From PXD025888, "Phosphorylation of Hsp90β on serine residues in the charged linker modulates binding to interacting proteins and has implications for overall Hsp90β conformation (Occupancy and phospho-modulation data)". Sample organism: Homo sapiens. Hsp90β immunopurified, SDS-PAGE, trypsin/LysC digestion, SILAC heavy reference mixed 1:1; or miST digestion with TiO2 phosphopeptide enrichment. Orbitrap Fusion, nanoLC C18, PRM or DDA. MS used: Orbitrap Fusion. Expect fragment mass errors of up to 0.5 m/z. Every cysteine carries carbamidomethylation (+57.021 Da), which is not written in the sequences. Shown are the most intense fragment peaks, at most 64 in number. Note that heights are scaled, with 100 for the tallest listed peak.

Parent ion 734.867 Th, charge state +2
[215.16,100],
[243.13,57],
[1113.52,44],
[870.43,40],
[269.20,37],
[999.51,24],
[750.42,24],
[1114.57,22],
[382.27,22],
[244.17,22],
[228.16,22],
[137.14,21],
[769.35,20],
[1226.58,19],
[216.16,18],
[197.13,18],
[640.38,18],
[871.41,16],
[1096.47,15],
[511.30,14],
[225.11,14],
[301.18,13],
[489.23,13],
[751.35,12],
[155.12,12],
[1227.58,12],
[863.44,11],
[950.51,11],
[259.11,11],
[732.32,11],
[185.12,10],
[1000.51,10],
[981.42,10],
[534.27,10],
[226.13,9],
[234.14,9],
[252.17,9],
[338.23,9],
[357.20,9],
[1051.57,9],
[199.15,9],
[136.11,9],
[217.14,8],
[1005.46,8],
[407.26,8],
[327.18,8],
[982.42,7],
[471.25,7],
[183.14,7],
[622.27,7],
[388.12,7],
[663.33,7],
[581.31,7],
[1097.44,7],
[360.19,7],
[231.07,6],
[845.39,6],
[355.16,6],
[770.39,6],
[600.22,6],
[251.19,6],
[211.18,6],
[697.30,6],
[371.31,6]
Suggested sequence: ELLNETEEEINK[Label:13C(6)15N(2)] - 99%
Modifications: a heavy SILAC label on K12; Intensity explained: 61%; Bond coverage: 10 of 11; Taxon: Homo sapiens; Measured neutral mass: 1467.719 Da; Residues whose order the peaks leave open: E1-L2
Fragment assignments: y1 at 155.12; y2 at 269.20; y3 at 382.27; y4 at 511.30; y5 at 640.38; y6 at 769.35; y7 at 870.43; y8 at 999.51; y9 at 1113.52; y10 at 1226.58; b2 at 243.13; y1-18 at 137.14; y2-18 at 251.19; y2-17 at 252.17; y5-18 at 622.27; y8-18 at 981.42; y9-17 at 1096.47; b2-18 at 225.11; b3-18 at 338.23; b5-18 at 581.31; a2 at 215.16; y6 isotope at 770.39; y7 isotope at 871.41; y8 isotope at 1000.51; y9-17 isotope at 1097.44; y9 isotope at 1114.57; y10 isotope at 1227.58